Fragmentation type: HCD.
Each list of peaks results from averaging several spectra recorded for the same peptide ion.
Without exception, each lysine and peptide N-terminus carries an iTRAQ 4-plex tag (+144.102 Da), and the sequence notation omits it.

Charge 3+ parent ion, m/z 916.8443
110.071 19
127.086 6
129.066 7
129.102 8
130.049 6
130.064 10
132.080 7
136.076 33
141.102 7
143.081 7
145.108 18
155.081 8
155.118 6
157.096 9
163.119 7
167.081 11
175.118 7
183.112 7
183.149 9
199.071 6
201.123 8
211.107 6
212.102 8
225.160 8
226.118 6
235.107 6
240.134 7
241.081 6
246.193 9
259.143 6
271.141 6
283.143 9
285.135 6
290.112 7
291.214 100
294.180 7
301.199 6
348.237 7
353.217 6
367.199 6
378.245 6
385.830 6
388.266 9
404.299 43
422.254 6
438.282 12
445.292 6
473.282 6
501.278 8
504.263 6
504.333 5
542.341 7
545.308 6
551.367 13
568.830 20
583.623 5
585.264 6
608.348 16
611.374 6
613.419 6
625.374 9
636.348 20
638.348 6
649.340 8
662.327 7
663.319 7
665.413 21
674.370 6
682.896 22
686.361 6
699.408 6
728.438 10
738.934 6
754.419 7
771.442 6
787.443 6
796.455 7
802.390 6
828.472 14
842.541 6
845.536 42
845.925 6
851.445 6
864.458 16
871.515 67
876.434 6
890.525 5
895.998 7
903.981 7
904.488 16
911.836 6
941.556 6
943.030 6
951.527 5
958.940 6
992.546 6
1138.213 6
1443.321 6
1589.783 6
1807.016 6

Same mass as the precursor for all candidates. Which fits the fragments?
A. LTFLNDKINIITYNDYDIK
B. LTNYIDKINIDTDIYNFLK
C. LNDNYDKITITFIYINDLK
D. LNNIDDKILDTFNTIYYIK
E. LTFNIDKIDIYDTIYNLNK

Answer: B
Ion matches (b and y): 3 for A, 15 for B, 2 for C, 3 for D and 1 for E.

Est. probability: 99%
Matched peaks: 291.214 y1; 404.299 y2; 551.367 y3; 665.413 y4; 828.472 y5; 941.556 y6; 943.030 y13^2; 473.282 b3; 636.348 b4; 864.458 b6; 568.830 b7^2; 625.374 b8^2; 738.934 b10^2; 796.455 b11^2; 904.488 b13^2; 787.443 b11-H2O^2; 445.292 a3; 608.348 a4; 613.419 internal KINI; 136.076 imm(Y); 145.108 whole tag